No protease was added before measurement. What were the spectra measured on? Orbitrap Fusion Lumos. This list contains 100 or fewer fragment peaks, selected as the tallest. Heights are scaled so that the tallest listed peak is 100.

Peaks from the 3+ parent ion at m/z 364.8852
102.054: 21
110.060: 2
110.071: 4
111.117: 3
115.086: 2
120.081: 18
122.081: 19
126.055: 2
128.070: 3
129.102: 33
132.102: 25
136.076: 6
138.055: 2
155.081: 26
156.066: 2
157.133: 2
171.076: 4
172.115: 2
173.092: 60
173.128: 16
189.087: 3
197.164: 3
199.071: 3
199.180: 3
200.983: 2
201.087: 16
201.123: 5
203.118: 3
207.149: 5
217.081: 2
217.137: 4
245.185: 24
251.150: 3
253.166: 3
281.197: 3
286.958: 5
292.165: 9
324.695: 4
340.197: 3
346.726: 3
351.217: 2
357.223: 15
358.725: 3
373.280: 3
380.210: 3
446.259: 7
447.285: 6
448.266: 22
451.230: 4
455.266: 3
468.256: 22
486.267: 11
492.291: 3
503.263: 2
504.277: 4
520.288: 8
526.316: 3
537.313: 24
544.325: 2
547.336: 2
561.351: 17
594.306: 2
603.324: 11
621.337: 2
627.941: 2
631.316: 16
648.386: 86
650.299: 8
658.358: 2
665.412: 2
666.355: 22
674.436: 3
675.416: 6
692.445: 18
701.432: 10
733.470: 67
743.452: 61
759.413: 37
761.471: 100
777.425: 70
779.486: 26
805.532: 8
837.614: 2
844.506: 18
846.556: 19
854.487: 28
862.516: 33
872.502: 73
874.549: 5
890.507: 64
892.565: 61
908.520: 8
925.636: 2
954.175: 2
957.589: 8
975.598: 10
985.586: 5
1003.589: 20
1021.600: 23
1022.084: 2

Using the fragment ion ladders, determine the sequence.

The precursor is at m/z 364.8852, its charge is 3+, and its neutral mass is 1091.634 Da.

Beginning at water plus a proton (19.018), read the y ions from the C-terminus:
y1 132.102: +113.084 = L/I
y2 245.185: +113.083 = L/I
y3 373.280: +128.095 = K
y5 692.445: +319.165 = maybe R + Y; order not shown
y6 805.532: +113.087 = L/I
y7 892.565: +87.033 = S
y8 1021.600: +129.035 = E
The last y ion falls 71.04 short of MH+, which corresponds to A

These singly charged ions give only part of the sequence: AESL(319.165 Da)KLL. L stands for leucine or isoleucine, which have the same mass.

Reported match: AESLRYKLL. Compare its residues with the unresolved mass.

319.165 = RY (calculated 319.164)
Its calculated mass is 1091.634 Da, and the precursor gives 1091.634.

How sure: 99%
Fragment annotation: y7 (892.57) | a2 (173.09) | y1 (132.10) | y2 (245.19) | y8 (1021.60) | imm E (102.05) | y8-18 (1003.59) | y5 (692.45) | b2 (201.09) | y6 (805.53) | y5-17 (675.42) | imm Y (136.08) | y7-18 (874.55) | y3 (373.28) | y5^2+ (346.73)